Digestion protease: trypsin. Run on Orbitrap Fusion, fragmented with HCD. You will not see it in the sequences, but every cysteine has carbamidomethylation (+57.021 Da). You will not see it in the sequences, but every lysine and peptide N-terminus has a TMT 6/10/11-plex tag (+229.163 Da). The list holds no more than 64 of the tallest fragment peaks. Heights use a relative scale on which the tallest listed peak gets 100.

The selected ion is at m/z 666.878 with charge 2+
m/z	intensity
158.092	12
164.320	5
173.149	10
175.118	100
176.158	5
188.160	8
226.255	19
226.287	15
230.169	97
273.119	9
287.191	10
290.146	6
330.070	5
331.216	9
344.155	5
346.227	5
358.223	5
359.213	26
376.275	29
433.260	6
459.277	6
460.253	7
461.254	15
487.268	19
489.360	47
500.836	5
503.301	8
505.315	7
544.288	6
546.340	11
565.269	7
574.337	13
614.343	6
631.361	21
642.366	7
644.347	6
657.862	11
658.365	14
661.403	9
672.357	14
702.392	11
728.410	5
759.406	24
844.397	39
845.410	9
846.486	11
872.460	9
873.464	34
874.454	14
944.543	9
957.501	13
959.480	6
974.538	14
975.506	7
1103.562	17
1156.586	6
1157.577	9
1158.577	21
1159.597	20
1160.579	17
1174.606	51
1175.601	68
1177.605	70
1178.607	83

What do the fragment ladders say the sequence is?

With a charge of 2+, the precursor at m/z 666.878 amounts to 1331.741 Da as a neutral molecule.

Start at 19.018 (water plus a proton) and follow the y series from the C-terminus:
y1 376.275: +357.257 = K(+229.16)
y2 489.360: +113.085 = L/I
y4 661.403: +172.043 = a gap consistent with D + G
y6 846.486: +185.083 = a gap consistent with A + N, or G + Q
y7 974.538: +128.052 = Q
Step from the last y ion to MH+: 358.21 = E with the terminal +229.16

b ladder (N-terminus first), start = proton (1.007):
b1 359.213: +358.206 = E with the terminal +229.16
b2 487.268: +128.055 = Q
b3 544.288: +57.020 = G
b4 672.357: +128.069 = Q
b6 844.397: +172.040 = a gap consistent with D + G
b7 957.501: +113.104 = L/I
Mass difference, last b ion to MH+ minus H2O: 357.24 = K(+229.16)

Sequence with mass gaps: EQGQ[gap 172.040]LK. Mass does not tell L from I, so L stands for either.

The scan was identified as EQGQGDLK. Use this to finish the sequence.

Gap 172.040 -> GD (172.048)
Total: 1331.745 Da calculated, 1331.741 Da from the precursor.

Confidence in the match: firm
Assignments:
mz,ion
230.169,cleaved tag
489.360,y2
844.397,b6
376.275,y1
359.213,b1
487.268,b2
974.538,y7
658.365,prec-17^2
672.357,b4
957.501,b7
657.862,prec-18^2
846.486,y6
331.216,a1
661.403,y4
459.277,a2
544.288,b3